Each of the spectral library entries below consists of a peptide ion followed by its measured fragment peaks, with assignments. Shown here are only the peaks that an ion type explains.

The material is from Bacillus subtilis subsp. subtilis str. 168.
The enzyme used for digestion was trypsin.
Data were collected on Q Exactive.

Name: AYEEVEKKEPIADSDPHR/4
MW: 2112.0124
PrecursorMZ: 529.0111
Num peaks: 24
102.055 5 immonium E
110.072 19 immonium H
136.076 100 immonium Y
156.593 7 y2++
175.119 27 y1
183.149 19 int. PI-CO
205.119 81 y3++
207.113 100 a2
211.145 6 int. PI
231.097 5 int. EE-CO
235.107 20 b2
259.094 10 int. EE
265.119 5 int. YE-CO
293.113 5 int. YE
312.180 17 y2
392.206 4 y3-NH3
409.231 85 y3
553.772 3 b9++
611.289 12 y5
626.982 3 y16+++
681.328 3 y17+++
726.317 7 y6
797.350 33 y7
1007.476 4 y9
P(correct): 99%

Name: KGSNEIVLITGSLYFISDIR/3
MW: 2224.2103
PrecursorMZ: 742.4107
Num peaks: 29
120.081 40 immonium F
136.076 59 immonium Y
159.076 4 int. TG
173.129 11 int. SL-CO
175.119 27 y1
185.166 8 int. IV-CO
187.145 22 int. IT-CO
201.124 4 int. SL
213.160 9 int. IV
215.139 19 int. IT
258.147 5 int. GSL
288.203 100 y2
403.231 6 y3
421.242 10 b8++
477.785 6 b9++
490.261 14 y4
591.329 7 b12-H2O++
603.349 34 y5
629.325 8 b6
728.396 28 b7
750.414 50 y6
841.480 57 b8
913.477 67 y7
954.556 35 b9
1055.613 18 b10
1113.587 8 y9
1170.611 19 y10
1181.649 11 b12-H2O
1271.662 13 y11
P(correct): 99%

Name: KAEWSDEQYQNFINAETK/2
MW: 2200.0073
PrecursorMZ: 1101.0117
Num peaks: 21
129.102 77 y1-H2O
147.113 28 y1
159.092 23 immonium W
200.140 20 b2
228.135 26 int. IN
248.161 100 y2
311.171 24 b3-H2O
329.182 49 b3
359.195 15 y3-H2O
448.240 37 y4
487.266 21 a4
515.261 18 b4
562.282 92 y5
675.364 34 y6
717.314 22 b6
846.353 12 b7
936.481 30 y8
974.407 16 b8
1092.508 38 p-NH3++
1227.592 40 y10
1686.747 14 y14
P(correct): 99%